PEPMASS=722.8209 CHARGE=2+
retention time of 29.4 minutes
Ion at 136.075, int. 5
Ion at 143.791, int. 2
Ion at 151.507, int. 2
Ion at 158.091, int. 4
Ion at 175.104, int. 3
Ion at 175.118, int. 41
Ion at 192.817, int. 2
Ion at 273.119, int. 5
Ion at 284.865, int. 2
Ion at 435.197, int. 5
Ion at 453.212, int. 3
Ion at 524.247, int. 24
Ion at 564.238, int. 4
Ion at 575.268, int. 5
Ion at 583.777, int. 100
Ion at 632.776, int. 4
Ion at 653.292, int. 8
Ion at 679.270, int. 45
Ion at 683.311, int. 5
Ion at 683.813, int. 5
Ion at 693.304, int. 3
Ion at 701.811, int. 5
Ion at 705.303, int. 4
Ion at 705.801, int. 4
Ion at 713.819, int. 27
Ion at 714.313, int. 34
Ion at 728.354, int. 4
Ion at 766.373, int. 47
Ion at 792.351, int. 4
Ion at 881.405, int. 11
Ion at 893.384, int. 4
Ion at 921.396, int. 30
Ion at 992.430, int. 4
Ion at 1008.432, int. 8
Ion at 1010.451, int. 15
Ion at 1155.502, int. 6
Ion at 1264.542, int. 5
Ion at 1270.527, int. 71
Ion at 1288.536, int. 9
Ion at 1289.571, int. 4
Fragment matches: {"y1 +R": 175.118, "y4 +SFD": 524.247, "y5 +E": 653.292, "y6 +L": 766.373, "y7 +D": 881.405, "y8 +E": 1010.451, "y9^2+ +R": 583.777, "b3 +YDR": 435.197, "b4 +E": 564.238, "b5 +D": 679.270, "b6 +L": 792.351, "b7 +E": 921.396, "b8 +S": 1008.432, "b9 +F": 1155.502, "b10 +D": 1270.527, "y1-NH3": 158.091, "y2-NH3": 273.119, "y8-H2O": 992.430, "y9-NH3^2+": 575.268, "y10-NH3": 1264.542, "y10-NH3^2+": 632.776, "precursor-H2O^2+": 713.819, "precursor-NH3^2+": 714.313, "imm(Y)": 136.075}
Interpretation: YDREDLESFDR (99%)
Modifications: none
Molecular formula: C61H89N17O24
Calculated mass: 1443.6266 Da
Mass error: +0.4 ppm
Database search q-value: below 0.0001
Species: Ferrimicrobium acidiphilum
Precursor neutral mass: 1443.627 Da
Residues whose order the peaks leave open: Y1-D2

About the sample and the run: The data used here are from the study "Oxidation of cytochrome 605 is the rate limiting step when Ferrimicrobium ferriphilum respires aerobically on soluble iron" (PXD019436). Species of origin: Ferrimicrobium acidiphilum DSM 19497. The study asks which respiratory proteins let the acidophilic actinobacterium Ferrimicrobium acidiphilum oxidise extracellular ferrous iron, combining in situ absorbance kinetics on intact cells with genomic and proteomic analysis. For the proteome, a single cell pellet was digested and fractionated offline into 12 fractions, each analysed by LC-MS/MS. Cells lysed in 1% SDS with sonication, reduced with TCEP, alkylated with iodoacetamide, chloroform-methanol precipitated, trypsin digested, SepPak cleaned, basic reverse phase fractionated into 12 fractions; nano C18 LC on Orbitrap Fusion, DDA HCD. Sample details: strain: DSM 19497; material: cells. Peptides were generated by digestion with trypsin. Peptides were fragmented with HCD and the spectra were recorded on Orbitrap Fusion.